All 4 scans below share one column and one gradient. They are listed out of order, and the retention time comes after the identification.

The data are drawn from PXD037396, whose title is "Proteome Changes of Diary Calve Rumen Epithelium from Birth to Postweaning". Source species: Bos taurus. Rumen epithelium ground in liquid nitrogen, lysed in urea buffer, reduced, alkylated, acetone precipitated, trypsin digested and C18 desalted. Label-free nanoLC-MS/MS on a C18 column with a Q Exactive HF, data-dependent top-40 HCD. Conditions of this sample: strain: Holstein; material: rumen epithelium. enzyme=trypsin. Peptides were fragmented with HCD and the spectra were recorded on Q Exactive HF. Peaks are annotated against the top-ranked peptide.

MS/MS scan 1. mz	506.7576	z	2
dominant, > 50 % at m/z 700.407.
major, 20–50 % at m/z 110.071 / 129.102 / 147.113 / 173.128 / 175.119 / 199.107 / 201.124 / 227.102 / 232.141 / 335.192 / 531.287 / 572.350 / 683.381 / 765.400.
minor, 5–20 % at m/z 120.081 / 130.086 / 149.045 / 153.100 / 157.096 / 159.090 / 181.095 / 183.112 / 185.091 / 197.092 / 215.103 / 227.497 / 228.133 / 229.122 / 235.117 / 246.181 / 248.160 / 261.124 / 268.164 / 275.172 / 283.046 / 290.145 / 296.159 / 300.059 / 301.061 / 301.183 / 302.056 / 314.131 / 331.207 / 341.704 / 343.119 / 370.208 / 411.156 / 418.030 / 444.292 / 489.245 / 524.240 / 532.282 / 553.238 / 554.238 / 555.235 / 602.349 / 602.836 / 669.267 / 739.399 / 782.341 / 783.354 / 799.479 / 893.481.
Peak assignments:
m/z 147.113: y1
m/z 275.172: y3
m/z 602.349: y6
m/z 739.399: y7
m/z 370.208: y7²⁺
m/z 411.156: b4
m/z 524.240: b5
m/z 129.102: y1-H2O
m/z 130.086: y1-NH3
m/z 201.124: y2-NH3
m/z 110.071: Imm-H
Putative peptide: GSEHLVDGAK (near certain, 99%)
Eluted at 39.9 min

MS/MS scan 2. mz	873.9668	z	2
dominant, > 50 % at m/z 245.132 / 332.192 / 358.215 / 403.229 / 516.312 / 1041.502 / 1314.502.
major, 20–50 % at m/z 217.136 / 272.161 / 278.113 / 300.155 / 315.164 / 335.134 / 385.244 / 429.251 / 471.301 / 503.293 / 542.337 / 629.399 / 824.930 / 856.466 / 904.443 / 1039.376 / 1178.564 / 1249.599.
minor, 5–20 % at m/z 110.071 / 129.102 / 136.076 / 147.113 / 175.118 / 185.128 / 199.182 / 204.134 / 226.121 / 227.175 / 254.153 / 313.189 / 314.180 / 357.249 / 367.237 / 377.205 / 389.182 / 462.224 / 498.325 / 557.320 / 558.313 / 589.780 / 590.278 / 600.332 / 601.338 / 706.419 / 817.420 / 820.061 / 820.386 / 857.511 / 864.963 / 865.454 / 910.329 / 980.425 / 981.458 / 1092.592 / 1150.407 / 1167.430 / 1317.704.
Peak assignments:
m/z 175.118: y1
m/z 503.293: y5
m/z 817.420: y8
m/z 904.443: y9
m/z 1041.502: y10
m/z 1178.564: y11
m/z 589.780: y11²⁺
m/z 1249.599: y12
m/z 185.128: b2
m/z 272.161: b3
m/z 385.244: b4
m/z 498.325: b5
m/z 706.419: b7
m/z 254.153: b3-H2O
m/z 367.237: b4-H2O
m/z 357.249: a4
m/z 864.963: p-H2O²⁺
m/z 865.454: p-NH3²⁺
m/z 300.155: internal DLA
m/z 110.071: Imm-H
m/z 590.278: y11²⁺+i
Putative peptide: LASLLAHHSAQDLAGSR (near certain, 99%)
Eluted at 24.1 min

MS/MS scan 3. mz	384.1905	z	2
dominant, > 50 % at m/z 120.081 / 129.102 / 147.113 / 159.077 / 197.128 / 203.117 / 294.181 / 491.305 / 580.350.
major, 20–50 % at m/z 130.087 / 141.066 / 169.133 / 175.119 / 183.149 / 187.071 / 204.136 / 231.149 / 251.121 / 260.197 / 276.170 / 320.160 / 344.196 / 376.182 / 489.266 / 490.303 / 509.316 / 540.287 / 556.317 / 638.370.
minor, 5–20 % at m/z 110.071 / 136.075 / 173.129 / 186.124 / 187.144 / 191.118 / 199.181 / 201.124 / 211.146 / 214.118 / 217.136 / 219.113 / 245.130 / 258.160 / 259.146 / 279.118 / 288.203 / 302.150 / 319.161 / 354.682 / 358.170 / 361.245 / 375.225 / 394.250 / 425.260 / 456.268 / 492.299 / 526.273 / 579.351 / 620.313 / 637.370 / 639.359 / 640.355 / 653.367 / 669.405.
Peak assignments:
m/z 147.113: y1
m/z 204.136: y2
m/z 319.161: y3
m/z 376.182: y4
m/z 489.266: y5
m/z 620.313: y6
m/z 279.118: b2
m/z 129.102: y1-H2O
m/z 130.087: y1-NH3
m/z 186.124: y2-H2O
m/z 358.170: y4-H2O
m/z 302.150: y6-NH3²⁺
m/z 251.121: a2
m/z 120.081: Imm-F
Putative peptide: FMIGN(deam)GK (near certain, 99%)
Eluted at 22.5 min

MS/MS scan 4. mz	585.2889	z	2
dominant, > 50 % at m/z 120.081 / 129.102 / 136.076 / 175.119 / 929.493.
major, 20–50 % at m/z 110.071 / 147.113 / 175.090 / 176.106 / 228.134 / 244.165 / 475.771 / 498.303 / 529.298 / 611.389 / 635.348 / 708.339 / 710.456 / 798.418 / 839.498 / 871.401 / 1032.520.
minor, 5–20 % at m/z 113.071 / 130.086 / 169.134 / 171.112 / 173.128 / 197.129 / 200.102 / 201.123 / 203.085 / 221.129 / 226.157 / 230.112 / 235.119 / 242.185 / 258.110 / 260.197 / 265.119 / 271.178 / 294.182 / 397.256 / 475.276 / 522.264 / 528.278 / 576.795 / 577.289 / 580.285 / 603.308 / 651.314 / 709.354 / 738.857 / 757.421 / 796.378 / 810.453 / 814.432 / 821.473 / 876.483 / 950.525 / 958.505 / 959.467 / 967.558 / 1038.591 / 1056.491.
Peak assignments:
m/z 175.119: y1
m/z 580.285: y6
m/z 651.314: y7
m/z 708.339: y8
m/z 871.401: y9
m/z 1056.491: y12
m/z 171.112: b2
m/z 228.134: b3
m/z 120.081: Imm-F
m/z 136.076: Imm-Y
Putative peptide: LGGAYGAGGFGSR (near certain, 99%)
Eluted at 24.0 min